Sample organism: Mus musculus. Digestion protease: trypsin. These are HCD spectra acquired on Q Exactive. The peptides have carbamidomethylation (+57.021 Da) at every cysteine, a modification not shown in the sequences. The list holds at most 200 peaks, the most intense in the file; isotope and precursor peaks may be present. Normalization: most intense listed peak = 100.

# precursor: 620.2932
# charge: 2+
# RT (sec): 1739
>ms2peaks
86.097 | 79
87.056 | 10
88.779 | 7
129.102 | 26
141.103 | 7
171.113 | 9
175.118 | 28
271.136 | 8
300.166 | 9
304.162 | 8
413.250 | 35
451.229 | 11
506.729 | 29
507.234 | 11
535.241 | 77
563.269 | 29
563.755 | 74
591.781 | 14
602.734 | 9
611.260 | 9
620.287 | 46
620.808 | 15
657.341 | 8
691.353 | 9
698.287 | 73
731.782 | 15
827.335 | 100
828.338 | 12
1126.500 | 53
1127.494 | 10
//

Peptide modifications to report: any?
Yes, record a diglycine remnant of ubiquitin on K3.

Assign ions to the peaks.
y1 175.118
y2 304.162
y3 451.229
y4 611.260
y5 698.287
y6 827.335
y7^2+ 535.241
y8 1126.500
y8^2+ 563.755
b2 171.113
b3 413.250
internal-GK[+114.0429] 300.166
imm L/I 86.097
y6 isotope 828.338
y8 isotope 1127.494

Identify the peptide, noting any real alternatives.
IGK[+114.0429]ESCFER
Reliability: confident
Not ruled out: none close

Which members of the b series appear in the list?
b2 and b3.

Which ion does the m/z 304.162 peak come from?
Peak at m/z 304.162, assigned y2: the last 2 residues (ER), charge 1+.

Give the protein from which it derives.
Protein phosphatase EYA1 (Eya1, P97767), residues 531 to 539 (other genes whose proteins hold it: 2).

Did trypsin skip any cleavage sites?
No, none.